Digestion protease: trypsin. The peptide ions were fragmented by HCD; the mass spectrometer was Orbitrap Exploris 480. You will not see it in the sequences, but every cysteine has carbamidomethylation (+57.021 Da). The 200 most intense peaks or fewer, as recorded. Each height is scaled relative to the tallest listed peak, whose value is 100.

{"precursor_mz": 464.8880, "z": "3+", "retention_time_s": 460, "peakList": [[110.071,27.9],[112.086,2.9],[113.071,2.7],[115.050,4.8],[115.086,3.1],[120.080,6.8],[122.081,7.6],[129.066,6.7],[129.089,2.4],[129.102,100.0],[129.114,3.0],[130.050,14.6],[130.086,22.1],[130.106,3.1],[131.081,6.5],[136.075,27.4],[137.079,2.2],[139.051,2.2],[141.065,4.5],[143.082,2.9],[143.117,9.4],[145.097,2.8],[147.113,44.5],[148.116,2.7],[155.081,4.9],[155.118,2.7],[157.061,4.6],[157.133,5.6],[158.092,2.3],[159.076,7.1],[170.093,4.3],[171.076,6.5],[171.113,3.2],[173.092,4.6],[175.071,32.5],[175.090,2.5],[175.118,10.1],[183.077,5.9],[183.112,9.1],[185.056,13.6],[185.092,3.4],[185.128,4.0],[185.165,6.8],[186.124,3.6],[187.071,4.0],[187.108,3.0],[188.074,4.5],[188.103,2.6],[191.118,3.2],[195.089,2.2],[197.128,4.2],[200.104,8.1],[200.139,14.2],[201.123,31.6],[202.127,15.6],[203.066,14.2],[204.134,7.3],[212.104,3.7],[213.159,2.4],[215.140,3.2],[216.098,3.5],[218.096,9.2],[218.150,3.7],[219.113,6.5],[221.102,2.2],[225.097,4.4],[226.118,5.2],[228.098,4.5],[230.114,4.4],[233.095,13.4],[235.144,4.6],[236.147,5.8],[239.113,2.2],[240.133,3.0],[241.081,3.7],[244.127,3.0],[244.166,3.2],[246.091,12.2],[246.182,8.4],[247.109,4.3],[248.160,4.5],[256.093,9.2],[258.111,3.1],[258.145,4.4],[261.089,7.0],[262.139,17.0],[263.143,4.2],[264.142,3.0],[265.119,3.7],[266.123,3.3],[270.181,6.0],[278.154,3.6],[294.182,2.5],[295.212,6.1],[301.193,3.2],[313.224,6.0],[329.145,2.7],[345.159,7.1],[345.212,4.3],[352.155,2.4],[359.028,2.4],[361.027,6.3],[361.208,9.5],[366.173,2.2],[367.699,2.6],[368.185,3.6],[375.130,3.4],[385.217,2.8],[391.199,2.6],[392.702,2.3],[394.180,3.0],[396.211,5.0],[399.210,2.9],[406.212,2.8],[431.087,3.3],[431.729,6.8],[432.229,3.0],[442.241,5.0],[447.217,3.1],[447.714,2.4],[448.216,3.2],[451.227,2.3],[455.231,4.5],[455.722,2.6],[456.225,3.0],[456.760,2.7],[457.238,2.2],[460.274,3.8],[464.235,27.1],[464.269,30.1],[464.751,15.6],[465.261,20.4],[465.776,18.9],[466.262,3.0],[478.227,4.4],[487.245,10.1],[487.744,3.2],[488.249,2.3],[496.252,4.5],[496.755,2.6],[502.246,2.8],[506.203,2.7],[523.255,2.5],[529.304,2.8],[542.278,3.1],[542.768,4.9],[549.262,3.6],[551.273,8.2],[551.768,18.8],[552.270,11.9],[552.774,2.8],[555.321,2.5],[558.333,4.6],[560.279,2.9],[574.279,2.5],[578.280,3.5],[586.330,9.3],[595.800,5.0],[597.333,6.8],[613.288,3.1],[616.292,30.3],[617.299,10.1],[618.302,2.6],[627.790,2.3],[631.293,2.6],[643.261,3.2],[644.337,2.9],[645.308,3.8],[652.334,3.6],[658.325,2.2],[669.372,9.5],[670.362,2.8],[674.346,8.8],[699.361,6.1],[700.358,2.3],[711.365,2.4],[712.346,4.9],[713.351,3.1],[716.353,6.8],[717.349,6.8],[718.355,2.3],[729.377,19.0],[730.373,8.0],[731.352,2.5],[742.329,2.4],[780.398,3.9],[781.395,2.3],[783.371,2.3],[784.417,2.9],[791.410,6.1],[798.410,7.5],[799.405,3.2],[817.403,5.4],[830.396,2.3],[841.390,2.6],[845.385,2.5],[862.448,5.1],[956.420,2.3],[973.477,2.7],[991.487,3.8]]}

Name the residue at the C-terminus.
That is lysine (K).

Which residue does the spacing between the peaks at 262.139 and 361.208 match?
Subtraction gives 99.069, which matches the residue mass of valine (V) (99.068).

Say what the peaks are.
147.113 -> y(1) +K; 262.139 -> y(2) +D; 361.208 -> y(3) +V; 460.274 -> y(4) +V; 597.333 -> y(5) +H; 367.699 -> y(6)^2 +H; 791.410 -> y(7) +G; 396.211 -> y(7)^2; 862.448 -> y(8) +A; 431.729 -> y(8)^2; 991.487 -> y(9) +E; 496.252 -> y(9)^2; 560.279 -> y(10)^2 +Q; 595.800 -> y(11)^2 +A; 203.066 -> b(2) +DS; 129.102 -> y(1)-H2O; 130.086 -> y(1)-NH3; 244.127 -> y(2)-H2O; 973.477 -> y(9)-H2O; 487.245 -> y(9)-H2O^2; 551.273 -> y(10)-H2O^2; 551.768 -> y(10)-NH3^2; 185.056 -> b(2)-H2O; 256.093 -> b(3)-H2O; 175.071 -> a(2); 266.123 -> internal AGH; 329.145 -> internal AQE; 451.227 -> internal HVVD; 110.071 -> Imm-H; 148.116 -> y(1)+i; 263.143 -> y(2)+i; 432.229 -> y(8)^2+i; 487.744 -> y(9)-H2O^2+i; 488.249 -> y(9)-H2O^2+2i; 496.755 -> y(9)^2+i; 552.270 -> y(10)-NH3^2+i; 552.774 -> y(10)-NH3^2+2i

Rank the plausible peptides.
DSAQEAGHHVVDK (very high, 99%)

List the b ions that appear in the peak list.
b2.